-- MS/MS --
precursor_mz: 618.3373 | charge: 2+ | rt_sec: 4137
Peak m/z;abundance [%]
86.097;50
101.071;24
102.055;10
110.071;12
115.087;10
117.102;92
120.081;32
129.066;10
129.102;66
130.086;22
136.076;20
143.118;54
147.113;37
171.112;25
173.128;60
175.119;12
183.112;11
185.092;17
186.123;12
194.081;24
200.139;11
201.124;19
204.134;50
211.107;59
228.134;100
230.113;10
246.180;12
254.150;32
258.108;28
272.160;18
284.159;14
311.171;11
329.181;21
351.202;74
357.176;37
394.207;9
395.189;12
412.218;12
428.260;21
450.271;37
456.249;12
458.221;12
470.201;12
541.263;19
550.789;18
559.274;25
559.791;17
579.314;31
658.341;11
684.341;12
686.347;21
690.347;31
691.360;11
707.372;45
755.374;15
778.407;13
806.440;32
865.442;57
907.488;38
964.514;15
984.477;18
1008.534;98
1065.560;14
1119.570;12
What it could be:
#1 VQTTVQEVFGK | 99%
Modified residues: none
Elemental formula: C55H90N14O18
Mass error: +3.5 ppm
Intensity explained: 60%
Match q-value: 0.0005
Precursor neutral mass: 1234.660 Da
Assignments: y1 = 147.113, y2 = 204.134, y3 = 351.202, y4 = 450.271, y5 = 579.314, y6 = 707.372, y7 = 806.440, y8 = 907.488, y9 = 1008.534, b2 = 228.134, b3 = 329.181, y1-H2O = 129.102, y1-NH3 = 130.086, y2-H2O = 186.123, y6-NH3 = 690.347, y10-NH3 = 1119.570, y10-H2O++ = 559.791, b2-NH3 = 211.107, b3-H2O = 311.171, b4-H2O = 412.218, a2 = 200.139, int(TV-CO) = 173.128, int(TV-H2O) = 183.112, int(TV) = 201.124, int(QT) = 230.113, int(QE) = 258.108, int(VQE) = 357.176, int(TVQE) = 458.221, imm. Q = 101.071, imm. E = 102.055, imm. F = 120.081

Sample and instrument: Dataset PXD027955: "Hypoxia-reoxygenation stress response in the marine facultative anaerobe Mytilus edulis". In terms of species, the sample is from Mytilus edulis. Recorded for this sample: material: digestive gland mitochondria; extract: phosphoprotein enrichment; treatment: hypoxia-reoxygenation (10 min anoxia, 15 min reoxygenation). The proteins were cleaved with trypsin. The instrument was Q Exactive.